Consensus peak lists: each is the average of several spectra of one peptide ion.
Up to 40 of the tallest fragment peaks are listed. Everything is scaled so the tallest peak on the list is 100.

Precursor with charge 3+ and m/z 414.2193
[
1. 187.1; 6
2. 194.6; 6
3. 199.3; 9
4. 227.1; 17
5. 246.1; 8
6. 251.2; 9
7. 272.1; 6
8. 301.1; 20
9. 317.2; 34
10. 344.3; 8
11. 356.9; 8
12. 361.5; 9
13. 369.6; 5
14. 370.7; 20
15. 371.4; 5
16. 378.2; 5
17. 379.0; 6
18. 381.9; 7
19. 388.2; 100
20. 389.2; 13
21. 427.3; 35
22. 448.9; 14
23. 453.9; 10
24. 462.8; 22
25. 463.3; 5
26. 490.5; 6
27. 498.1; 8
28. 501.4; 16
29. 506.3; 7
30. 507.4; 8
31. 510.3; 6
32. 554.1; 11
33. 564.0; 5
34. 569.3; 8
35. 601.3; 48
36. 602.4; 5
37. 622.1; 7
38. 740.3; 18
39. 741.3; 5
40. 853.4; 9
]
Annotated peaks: 246.1 (y2), 317.2 (y3), 388.2 (y4), 194.6 (y4 2+), 501.4 (y5), 251.2 (y5 2+), 344.3 (y6 2+), 554.1 (b5), 740.3 (b6), 370.7 (b6 2+), 853.4 (b7), 427.3 (b7 2+), 462.8 (b8 2+), 498.1 (b9 2+), 453.9 (b8-H2O 2+), 389.2 (y4 M+1), 741.3 (b6 M+1)
Peptide: TSHEVWIAAAR
How sure: 0.99
Monoisotopic mass: 1239.6360 Da; Matched intensity: 60%; Bonds covered: 5 of 10; Species: Schizosaccharomyces pombe; Residues the ladder does not order: T1-V5, A10-R11

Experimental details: The sample originates from Schizosaccharomyces pombe. Fragment ions were generated by CID. Fragment masses are of low resolution, good to about 0.5 m/z.